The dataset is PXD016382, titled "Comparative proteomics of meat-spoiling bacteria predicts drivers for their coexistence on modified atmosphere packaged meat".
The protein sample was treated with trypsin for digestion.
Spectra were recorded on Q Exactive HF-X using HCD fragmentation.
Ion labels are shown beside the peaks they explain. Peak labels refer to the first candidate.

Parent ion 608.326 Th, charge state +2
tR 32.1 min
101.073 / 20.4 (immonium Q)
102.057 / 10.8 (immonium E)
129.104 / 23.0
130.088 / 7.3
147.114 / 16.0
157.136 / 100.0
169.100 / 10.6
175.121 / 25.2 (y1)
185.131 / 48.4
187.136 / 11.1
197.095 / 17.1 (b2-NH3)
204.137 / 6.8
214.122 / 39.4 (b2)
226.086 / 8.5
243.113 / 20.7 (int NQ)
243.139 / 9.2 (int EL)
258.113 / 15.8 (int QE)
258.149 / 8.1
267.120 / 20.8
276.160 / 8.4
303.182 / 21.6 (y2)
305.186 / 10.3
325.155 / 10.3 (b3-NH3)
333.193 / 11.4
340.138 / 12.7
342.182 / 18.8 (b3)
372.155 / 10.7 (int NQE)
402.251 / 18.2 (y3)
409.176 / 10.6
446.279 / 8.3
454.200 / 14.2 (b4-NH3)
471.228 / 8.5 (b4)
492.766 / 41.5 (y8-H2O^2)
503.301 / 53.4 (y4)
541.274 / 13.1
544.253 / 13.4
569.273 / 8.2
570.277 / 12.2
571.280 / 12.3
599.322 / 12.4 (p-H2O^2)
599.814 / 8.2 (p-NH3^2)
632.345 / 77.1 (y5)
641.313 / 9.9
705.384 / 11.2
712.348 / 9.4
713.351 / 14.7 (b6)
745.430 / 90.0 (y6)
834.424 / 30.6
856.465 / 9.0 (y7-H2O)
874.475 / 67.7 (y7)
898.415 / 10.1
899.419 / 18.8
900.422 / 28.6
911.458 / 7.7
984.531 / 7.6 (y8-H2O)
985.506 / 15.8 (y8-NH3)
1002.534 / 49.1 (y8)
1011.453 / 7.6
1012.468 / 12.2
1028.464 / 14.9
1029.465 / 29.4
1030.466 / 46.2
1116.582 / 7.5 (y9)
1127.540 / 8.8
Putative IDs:
1. VNQELETVQR, 99%
Modified residues: none
Molecular formula: C50H86N16O19
Monoisotopic mass: 1214.6255 Da
Intensity explained: 53%
Bond coverage: 9 of 9
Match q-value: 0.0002
Protein match: Polysaccharide deacetylase family protein (RAK27_15735, A0AAW9JU72)
Measured neutral mass: 1214.637 Da
Order not shown by the fragments: none